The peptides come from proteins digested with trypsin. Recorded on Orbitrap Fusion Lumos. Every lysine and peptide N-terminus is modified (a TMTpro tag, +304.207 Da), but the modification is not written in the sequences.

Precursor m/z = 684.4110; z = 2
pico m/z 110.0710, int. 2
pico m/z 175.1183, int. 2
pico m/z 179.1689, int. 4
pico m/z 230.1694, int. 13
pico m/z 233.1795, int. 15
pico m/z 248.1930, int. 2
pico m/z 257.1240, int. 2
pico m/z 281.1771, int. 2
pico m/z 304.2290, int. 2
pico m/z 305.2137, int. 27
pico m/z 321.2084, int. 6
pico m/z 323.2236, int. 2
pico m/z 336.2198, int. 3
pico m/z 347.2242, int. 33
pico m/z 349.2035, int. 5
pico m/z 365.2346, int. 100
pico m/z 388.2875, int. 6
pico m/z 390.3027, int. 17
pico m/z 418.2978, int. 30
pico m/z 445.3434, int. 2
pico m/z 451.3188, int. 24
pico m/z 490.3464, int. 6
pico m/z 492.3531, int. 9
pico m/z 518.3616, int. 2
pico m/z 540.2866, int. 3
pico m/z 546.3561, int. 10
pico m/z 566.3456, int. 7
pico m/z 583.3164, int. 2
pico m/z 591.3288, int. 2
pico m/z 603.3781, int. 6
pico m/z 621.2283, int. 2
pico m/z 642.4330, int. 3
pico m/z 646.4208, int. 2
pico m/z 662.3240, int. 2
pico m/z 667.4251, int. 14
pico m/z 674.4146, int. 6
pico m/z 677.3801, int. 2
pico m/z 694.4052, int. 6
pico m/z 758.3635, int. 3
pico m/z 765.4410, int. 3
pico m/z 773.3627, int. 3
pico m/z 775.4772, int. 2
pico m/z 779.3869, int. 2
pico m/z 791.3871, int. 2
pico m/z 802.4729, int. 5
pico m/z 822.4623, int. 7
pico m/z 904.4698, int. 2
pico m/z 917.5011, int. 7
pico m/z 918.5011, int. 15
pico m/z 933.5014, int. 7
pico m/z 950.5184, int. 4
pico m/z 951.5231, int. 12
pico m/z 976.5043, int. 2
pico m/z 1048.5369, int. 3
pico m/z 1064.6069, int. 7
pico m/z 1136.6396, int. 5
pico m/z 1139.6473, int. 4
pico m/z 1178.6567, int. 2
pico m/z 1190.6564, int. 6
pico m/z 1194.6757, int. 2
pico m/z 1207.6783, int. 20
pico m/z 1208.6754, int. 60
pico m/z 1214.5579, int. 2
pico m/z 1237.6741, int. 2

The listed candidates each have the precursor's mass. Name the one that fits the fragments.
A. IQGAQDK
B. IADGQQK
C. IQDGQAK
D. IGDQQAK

IQGAQDK, candidate A. Counting the matched b and y ions gives 12 for A, 4 for B, 6 for C and 4 for D.

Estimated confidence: almost certain
Ions assigned: 451.3188 -> y1; 566.3456 -> y2; 694.4052 -> y3; 765.4410 -> y4; 822.4623 -> y5; 950.5184 -> y6; 418.2978 -> b1; 546.3561 -> b2; 603.3781 -> b3; 674.4146 -> b4; 802.4729 -> b5; 917.5011 -> b6; 677.3801 -> y3-17; 933.5014 -> y6-17; 390.3027 -> a1; 518.3616 -> a2; 646.4208 -> a4; 257.1240 -> int QGA; 305.2137 -> cleaved tag